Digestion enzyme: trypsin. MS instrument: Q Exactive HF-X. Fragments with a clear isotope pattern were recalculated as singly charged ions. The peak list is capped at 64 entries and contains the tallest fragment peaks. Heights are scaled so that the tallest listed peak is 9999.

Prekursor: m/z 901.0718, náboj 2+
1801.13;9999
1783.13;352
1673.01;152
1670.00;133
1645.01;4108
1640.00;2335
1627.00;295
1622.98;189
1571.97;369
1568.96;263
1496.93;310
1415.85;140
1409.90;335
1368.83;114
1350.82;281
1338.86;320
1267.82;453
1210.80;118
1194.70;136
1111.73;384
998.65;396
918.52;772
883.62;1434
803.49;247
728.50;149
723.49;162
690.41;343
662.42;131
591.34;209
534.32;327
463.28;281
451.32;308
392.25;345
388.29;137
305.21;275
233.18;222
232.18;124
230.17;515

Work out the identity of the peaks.
451.32: y1 | 883.62: y2 | 998.65: y3 | 1111.73: y4 | 1210.80: y5 | 1267.82: y6 | 1338.86: y7 | 1409.90: y8 | 392.25: b1 | 463.28: b2 | 534.32: b3 | 591.34: b4 | 690.41: b5 | 803.49: b6 | 918.52: b7 | 1350.82: b8 | 662.42: a5 | 1801.13: parent | 305.21: intact tag

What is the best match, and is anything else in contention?
1. [TMTpro]-SAAGVLDK[TMTpro]K[TMTpro] [0.99]